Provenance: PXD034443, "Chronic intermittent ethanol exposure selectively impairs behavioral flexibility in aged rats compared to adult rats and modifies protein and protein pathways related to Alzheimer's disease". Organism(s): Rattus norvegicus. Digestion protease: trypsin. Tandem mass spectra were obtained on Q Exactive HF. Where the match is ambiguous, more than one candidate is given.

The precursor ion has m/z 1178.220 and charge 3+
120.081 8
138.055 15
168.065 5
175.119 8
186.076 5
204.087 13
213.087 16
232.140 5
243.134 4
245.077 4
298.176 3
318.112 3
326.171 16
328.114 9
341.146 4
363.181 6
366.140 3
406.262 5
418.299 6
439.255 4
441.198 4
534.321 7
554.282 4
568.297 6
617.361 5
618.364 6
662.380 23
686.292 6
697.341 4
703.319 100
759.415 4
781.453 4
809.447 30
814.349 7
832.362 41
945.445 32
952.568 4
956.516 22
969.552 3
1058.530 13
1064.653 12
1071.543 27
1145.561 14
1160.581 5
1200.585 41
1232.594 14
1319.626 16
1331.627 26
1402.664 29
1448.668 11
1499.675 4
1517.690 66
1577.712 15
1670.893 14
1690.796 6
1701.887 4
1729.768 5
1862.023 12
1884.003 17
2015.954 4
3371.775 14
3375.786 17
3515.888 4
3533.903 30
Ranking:
1) (+304.21)-TQQFFDEMADPDLLEESSSLLEPNEMGR, secure, 99%
PTMs: a TMTpro tag on the N-terminus
Bonds covered: 24 of 27
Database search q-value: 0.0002
Stretches of unproven order: P11-D12, P23-E25
Fragment matches: imm F 120.081, y1 175.119, int DP 213.087, y2 232.140, int LE 243.134, int DE 245.077, int MAD 318.112, int PDL 326.171, int DPD 328.114, int EPN 341.146, y3 363.181, b1 406.262, int PDLL 439.255, int DPDL 441.198, b2 534.321, int PDLLE 568.297, b3 662.380, y6-17 686.292, int PDLLEE 697.341, y6 703.319, a4 781.453, b4 809.447, y7-18 814.349, y7 832.362, y8 945.445, b5 956.516, y9 1058.530, b6 1071.543, y10 1145.561, b7 1200.585, y11 1232.594, y12 1319.626, b8 1331.627, b9 1402.664, y13 1448.668, b10-18 1499.675, b10 1517.690, y14 1577.712, y15 1690.796, b12 1729.768, y18 2015.954